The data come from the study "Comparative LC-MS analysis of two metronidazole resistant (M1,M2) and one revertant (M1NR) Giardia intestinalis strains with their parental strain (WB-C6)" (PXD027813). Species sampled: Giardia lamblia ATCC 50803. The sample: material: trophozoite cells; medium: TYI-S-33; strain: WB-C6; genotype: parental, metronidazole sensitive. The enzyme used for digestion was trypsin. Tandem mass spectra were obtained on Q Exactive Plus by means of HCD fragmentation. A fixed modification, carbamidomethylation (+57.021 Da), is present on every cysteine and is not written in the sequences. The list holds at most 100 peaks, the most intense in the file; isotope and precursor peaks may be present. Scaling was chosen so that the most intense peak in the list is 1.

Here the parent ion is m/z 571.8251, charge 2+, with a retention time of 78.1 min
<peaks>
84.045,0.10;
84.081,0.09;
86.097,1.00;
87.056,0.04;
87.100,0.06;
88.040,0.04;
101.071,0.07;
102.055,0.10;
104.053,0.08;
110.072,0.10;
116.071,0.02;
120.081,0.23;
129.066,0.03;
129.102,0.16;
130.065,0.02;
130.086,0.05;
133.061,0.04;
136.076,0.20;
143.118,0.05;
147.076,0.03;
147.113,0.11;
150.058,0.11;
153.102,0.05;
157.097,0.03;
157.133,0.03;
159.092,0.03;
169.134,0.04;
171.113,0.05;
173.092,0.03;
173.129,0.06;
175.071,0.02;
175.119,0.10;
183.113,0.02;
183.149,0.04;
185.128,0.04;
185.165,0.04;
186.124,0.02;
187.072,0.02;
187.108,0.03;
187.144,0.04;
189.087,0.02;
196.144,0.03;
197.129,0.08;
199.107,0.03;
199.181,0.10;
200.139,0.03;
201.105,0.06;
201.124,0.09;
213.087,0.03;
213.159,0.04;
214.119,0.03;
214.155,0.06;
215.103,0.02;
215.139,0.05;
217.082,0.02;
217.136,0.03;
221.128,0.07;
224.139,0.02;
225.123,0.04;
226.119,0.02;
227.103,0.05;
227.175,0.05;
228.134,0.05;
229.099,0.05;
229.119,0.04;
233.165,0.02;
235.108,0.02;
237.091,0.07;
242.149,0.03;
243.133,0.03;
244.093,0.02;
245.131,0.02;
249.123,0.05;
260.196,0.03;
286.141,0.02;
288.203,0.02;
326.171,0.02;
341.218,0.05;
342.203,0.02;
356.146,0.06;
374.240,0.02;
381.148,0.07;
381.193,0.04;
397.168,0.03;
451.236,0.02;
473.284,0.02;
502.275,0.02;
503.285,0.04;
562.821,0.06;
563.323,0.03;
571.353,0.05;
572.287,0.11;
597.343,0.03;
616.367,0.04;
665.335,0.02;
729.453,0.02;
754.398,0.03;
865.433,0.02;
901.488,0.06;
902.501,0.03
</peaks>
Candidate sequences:
1) QLGDLLENIK (99%)
Mods: none
Chemical formula: C50H87N13O17
Calculated monoisotopic mass: 1141.6343 Da
Backbone bonds with an ion: 7 of 9
From protein: Beta-phosphoglucomutase (GL50803_0014038, A8B258)
Position in protein: 4-13
Interpreted peaks:
immonium E-H2O: 84.045
immonium K-NH3: 84.081
immonium L/I: 86.097
immonium N: 87.056
immonium L/I M+1: 87.100
immonium D: 88.040
a1: 101.071
immonium E: 102.055
y1-H2O: 129.102
y1-NH3: 130.086
y1: 147.113
a2: 214.155
b2-H2O: 224.139
b2-NH3: 225.123
b2: 242.149
y2: 260.196
int. LGD: 286.141
int. DLL: 342.203
y3: 374.240
b4-NH3: 397.168
y4: 503.285
precursor-H2O²⁺: 562.821
precursor-H2O²⁺ M+1: 563.323
y5: 616.367
y6: 729.453
b8-H2O: 865.433
y8: 901.488